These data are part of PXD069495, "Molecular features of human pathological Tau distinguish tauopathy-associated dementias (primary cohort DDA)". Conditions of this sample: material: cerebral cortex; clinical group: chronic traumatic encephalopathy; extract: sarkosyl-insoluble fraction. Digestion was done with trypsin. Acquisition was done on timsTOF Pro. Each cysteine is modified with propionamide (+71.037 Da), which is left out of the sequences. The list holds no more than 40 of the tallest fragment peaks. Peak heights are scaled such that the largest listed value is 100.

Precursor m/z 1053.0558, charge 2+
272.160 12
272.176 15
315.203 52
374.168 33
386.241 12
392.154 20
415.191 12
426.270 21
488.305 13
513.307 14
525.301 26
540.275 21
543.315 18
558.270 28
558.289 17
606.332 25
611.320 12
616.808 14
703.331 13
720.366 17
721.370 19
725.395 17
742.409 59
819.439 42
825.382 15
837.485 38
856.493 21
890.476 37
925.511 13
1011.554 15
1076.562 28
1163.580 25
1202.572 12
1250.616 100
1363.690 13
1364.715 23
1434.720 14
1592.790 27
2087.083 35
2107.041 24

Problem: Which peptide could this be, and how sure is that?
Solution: AIIQSGTALSSWAVNYQPAK
Confidence: confident, 99%
Runners-up: none close

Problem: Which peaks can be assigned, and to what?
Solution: 272.160 -> internal ALS, 315.203 -> y3, 374.168 -> internal QSGT, 426.270 -> b4, 513.307 -> b5, 606.332 -> y5, 616.808 -> y11-H2O(2+), 703.331 -> y6-NH3, 720.366 -> y6, 725.395 -> b8-NH3, 742.409 -> b8, 819.439 -> y7, 837.485 -> b9-H2O, 890.476 -> y8, 925.511 -> b10-NH3, 1011.554 -> b11-H2O, 1076.562 -> y9, 1163.580 -> y10, 1250.616 -> y11, 1363.690 -> y12, 1434.720 -> y13, 1592.790 -> y15

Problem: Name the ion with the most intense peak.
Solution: m/z 1250.616 is assigned as y11, that is, the last 11 residues (SSWAVNYQPAK), charge 1+.

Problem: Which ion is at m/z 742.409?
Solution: The ion observed at m/z 742.409 is b8. It represents the first 8 residues (AIIQSGTA), charge 1+.